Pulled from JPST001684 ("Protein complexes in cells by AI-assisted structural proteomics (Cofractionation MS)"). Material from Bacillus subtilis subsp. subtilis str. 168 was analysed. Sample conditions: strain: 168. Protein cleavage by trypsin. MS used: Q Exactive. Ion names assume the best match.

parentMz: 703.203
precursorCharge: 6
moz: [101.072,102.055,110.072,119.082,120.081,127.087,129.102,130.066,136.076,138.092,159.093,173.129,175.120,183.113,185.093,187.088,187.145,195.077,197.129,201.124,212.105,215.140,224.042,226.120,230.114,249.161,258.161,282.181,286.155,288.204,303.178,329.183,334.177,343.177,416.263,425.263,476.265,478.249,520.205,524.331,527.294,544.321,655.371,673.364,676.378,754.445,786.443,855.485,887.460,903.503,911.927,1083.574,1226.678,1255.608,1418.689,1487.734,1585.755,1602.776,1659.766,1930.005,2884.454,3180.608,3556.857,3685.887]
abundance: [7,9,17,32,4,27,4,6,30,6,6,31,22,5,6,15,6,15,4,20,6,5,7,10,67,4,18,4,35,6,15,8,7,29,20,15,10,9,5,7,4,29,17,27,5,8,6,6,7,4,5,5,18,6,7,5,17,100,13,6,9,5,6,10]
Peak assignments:
ion	m/z
y_1	175.120
y_2	303.178
y_3	416.263
y_4	544.321
y_5	673.364
y_6	786.443
y_10	1226.678
y_16	1930.005
y_30	3556.857
y_31	3685.887
b_2	230.114
b_3	329.183
y_2-NH3	286.155
y_4-NH3	527.294
b_2-H2O	212.105
Q immonium	101.072
E immonium	102.055
H immonium	110.072
Y immonium	136.076
Ranking:
1) TQVTVEYDENNKPVRIDAIVISTQHHPEITLEQIQR (prob. 90%)
Mods: none
Calculated mass: 4213.1767 Da
Cleavages seen: 12 of 35
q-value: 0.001
Protein's organism: Bacillus subtilis
Measured neutral mass: 4213.174 Da
Order taken from the database: T1-Q2, T4-V5, Y7-V20, I21-H26, P27-T30